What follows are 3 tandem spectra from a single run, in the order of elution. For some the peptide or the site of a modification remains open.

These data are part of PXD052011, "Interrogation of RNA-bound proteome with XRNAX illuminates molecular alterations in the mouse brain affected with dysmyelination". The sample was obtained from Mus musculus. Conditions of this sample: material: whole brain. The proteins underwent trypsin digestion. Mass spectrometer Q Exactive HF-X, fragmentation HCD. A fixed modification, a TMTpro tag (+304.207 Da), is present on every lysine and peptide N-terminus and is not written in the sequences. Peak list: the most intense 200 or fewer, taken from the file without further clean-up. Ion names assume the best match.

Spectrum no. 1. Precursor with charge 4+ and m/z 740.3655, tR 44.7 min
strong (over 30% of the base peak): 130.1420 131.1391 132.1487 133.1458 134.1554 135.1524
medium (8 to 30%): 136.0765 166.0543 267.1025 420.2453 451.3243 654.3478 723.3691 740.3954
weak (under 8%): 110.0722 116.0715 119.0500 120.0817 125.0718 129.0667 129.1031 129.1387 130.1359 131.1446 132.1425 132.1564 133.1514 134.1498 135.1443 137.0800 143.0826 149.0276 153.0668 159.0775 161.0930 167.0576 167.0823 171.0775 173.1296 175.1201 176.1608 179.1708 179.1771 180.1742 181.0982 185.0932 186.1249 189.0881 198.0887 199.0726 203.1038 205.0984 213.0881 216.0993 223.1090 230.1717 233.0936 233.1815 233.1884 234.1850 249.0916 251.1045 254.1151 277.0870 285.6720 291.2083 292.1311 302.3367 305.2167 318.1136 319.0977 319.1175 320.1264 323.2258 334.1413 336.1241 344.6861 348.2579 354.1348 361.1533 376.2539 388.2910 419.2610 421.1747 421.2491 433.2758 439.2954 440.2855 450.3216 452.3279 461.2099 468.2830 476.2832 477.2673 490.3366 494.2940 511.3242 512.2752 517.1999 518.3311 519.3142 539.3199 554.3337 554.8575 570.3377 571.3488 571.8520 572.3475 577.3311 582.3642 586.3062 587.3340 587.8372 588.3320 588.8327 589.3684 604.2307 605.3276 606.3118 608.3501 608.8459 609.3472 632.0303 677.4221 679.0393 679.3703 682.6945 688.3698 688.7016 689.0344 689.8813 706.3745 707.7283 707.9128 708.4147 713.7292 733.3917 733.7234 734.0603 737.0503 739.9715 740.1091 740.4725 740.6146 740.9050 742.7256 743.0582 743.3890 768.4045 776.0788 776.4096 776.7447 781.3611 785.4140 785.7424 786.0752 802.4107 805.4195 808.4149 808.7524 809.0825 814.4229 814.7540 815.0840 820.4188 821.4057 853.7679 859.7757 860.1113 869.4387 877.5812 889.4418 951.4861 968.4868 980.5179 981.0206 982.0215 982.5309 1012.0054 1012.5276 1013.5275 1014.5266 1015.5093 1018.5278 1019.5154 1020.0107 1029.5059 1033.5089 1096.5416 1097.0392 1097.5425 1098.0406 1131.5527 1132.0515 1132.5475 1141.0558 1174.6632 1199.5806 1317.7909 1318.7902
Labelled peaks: none
Call: unknown
Measured neutral mass: 2957.433 Da

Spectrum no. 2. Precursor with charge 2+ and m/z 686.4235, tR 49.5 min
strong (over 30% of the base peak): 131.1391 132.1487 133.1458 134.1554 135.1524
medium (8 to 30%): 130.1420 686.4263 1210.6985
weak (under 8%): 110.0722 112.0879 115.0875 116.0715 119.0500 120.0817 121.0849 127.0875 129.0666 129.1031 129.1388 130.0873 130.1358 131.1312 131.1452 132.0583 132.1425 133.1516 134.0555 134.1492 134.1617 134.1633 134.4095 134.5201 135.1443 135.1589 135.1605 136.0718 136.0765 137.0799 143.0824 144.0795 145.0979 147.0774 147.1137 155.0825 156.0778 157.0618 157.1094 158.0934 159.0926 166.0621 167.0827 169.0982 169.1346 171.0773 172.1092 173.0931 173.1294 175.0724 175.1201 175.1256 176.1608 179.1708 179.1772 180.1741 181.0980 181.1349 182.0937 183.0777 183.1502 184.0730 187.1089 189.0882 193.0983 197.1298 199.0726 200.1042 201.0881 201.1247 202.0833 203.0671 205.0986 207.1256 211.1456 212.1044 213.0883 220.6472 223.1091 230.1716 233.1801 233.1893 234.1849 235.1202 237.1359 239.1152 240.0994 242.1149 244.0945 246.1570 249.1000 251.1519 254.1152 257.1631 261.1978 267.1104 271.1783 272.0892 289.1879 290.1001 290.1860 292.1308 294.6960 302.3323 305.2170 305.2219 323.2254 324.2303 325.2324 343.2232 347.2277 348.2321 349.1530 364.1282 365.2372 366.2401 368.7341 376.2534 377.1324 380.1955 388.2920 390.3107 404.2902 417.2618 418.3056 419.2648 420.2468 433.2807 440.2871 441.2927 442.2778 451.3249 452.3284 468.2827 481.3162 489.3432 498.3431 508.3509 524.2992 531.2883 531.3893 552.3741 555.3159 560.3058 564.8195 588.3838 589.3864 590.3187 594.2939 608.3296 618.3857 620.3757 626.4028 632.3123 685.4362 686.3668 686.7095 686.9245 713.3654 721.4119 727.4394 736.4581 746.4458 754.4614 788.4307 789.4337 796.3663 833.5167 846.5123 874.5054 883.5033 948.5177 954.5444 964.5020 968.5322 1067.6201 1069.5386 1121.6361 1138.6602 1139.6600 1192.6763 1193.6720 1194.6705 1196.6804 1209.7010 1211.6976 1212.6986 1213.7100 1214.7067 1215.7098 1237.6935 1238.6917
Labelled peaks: 112.0879 -> immonium R-NH3, 129.1388 -> reporter ion, 130.1358 -> reporter ion, 130.1420 -> reporter ion, 131.1312 -> reporter ion, 131.1391 -> reporter ion, 131.1452 -> reporter ion, 132.1425 -> reporter ion, 132.1487 -> reporter ion, 133.1458 -> reporter ion, 133.1516 -> reporter ion, 134.1492 -> reporter ion, 134.1554 -> reporter ion, 135.1443 -> reporter ion, 135.1524 -> reporter ion, 135.1589 -> reporter ion, 135.1605 -> reporter ion, 157.1094 -> y1-H2O, 158.0934 -> y1-NH3, 175.1201 -> y1, 271.1783 -> y2-NH3, 305.2170 -> tag ion, 390.3107 -> a1, 418.3056 -> b1, 481.3162 -> y4-NH3, 489.3432 -> b2, 498.3431 -> y4, 618.3857 -> b3, 626.4028 -> y5, 686.4263 -> p^2, 686.9245 -> p^2 M+1, 746.4458 -> b4, 754.4614 -> y6, 846.5123 -> a5, 874.5054 -> b5, 883.5033 -> y7, 954.5444 -> y8, 1067.6201 -> b7-NH3
Call: LAEQQPLLR (fairly confident)
Precursor mass error: +8.6 ppm
Explained intensity: 74%
Taxon: Mus musculus
Measured neutral mass: 1370.832 Da

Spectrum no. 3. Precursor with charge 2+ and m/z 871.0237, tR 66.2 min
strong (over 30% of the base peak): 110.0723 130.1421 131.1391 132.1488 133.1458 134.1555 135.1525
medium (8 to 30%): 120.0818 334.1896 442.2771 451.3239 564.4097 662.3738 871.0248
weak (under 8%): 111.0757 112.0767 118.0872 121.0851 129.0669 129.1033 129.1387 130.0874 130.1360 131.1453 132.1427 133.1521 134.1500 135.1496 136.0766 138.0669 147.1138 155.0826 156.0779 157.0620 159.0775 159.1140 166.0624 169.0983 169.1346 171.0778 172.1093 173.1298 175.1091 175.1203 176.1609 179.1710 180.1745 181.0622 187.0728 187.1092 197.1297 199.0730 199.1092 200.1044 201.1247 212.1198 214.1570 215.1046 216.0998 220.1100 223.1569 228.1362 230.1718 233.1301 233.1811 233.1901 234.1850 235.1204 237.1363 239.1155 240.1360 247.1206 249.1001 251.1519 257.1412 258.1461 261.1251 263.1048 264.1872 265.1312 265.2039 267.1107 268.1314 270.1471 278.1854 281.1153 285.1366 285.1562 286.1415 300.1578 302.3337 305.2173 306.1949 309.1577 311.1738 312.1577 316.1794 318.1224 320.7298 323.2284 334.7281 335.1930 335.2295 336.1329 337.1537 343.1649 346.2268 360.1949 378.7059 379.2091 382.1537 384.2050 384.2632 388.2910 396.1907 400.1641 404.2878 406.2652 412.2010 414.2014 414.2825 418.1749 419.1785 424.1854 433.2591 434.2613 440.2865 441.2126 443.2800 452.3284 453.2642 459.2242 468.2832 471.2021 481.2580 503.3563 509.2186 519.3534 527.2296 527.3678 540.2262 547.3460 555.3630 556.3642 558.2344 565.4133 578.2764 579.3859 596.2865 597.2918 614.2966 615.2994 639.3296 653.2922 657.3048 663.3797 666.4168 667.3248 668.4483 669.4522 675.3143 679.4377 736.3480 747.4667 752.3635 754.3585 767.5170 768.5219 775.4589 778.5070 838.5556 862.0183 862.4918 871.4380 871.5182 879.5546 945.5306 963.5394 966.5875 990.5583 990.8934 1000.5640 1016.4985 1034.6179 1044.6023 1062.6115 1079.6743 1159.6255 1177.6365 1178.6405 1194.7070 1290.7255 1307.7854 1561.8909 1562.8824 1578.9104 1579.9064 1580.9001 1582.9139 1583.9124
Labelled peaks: 129.1387 -> reporter ion, 130.1360 -> reporter ion, 130.1421 -> reporter ion, 131.1391 -> reporter ion, 131.1453 -> reporter ion, 132.1427 -> reporter ion, 132.1488 -> reporter ion, 133.1458 -> reporter ion, 133.1521 -> reporter ion, 134.1500 -> reporter ion, 134.1555 -> reporter ion, 135.1496 -> reporter ion, 135.1525 -> reporter ion, 305.2173 -> tag ion, 406.2652 -> a1, 434.2613 -> b1, 451.3239 -> y1, 452.3284 -> y1 M+1, 519.3534 -> a2, 547.3460 -> b2, 564.4097 -> y2, 565.4133 -> y2 M+1, 679.4377 -> y3, 747.4667 -> a4, 775.4589 -> b4, 862.0183 -> p-H2O^2, 871.0248 -> p^2, 966.5875 -> y5, 1034.6179 -> a6, 1044.6023 -> b6-H2O, 1062.6115 -> b6, 1159.6255 -> b7-H2O, 1177.6365 -> b7, 1178.6405 -> b7 M+1, 1194.7070 -> y7, 1290.7255 -> b8, 1307.7854 -> y8
Call: ELEVRMDLK (leaning)
Measured neutral mass: 1740.033 Da